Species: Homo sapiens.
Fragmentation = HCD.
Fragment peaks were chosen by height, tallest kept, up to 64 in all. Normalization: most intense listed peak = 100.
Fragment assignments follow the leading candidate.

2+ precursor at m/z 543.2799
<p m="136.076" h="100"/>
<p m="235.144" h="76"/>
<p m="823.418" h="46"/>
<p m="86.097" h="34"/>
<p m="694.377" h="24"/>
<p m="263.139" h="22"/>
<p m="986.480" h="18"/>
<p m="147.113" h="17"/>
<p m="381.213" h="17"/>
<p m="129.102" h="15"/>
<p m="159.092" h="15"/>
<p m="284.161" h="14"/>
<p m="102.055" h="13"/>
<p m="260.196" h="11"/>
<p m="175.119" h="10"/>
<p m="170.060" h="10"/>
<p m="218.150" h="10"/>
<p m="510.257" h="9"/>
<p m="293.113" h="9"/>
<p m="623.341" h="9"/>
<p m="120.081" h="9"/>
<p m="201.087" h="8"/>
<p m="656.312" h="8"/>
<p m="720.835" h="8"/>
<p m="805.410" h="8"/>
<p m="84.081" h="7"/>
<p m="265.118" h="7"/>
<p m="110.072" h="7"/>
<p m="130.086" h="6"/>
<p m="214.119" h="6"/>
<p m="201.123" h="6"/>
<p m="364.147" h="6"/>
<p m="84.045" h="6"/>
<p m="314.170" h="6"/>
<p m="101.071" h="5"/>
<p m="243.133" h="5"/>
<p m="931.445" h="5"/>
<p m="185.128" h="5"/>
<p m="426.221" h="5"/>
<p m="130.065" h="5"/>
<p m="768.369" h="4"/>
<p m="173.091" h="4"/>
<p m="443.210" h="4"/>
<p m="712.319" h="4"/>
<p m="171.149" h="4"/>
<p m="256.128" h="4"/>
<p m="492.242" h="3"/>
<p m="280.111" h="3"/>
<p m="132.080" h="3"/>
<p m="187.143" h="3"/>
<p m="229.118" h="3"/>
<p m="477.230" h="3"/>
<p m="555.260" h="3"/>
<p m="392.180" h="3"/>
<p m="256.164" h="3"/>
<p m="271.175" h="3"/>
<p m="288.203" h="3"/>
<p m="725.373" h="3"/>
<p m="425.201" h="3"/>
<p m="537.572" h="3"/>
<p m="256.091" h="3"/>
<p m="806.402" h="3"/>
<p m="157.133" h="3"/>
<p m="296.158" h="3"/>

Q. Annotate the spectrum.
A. 147.113 (y1), 218.150 (y2), 381.213 (y3), 510.257 (y4), 623.341 (y5), 694.377 (y6), 823.418 (y7), 986.480 (y8), 263.139 (b2), 392.180 (b3), 129.102 (y1-H2O), 130.086 (y1-NH3), 201.123 (y2-NH3), 492.242 (y4-H2O), 805.410 (y7-H2O), 235.144 (a2), 157.133 (int AL-CO), 173.091 (int EA-CO), 185.128 (int AL), 201.087 (int EA), 243.133 (int LE), 265.118 (int YE-CO), 293.113 (int YE), 296.158 (int EAL-H2O), 314.170 (int EAL), 364.147 (int YEA), 443.210 (int EALE), 84.045 (E-H2O immonium), 84.081 (K-NH3 immonium), 86.097 (L/I immonium), 102.055 (E immonium), 136.076 (Y immonium)

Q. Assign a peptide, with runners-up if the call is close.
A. VYEALEYAK - secure

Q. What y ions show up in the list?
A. y1, y2, y3, y4, y5, y6, y7 and y8.

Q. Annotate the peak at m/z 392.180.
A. At m/z 392.180 the ion is b3, which denotes the first 3 residues (VYE), charge 1+.

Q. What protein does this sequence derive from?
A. Regulator of microtubule dynamics protein 1 (RMDN1, Q96DB5), residues 143 to 151.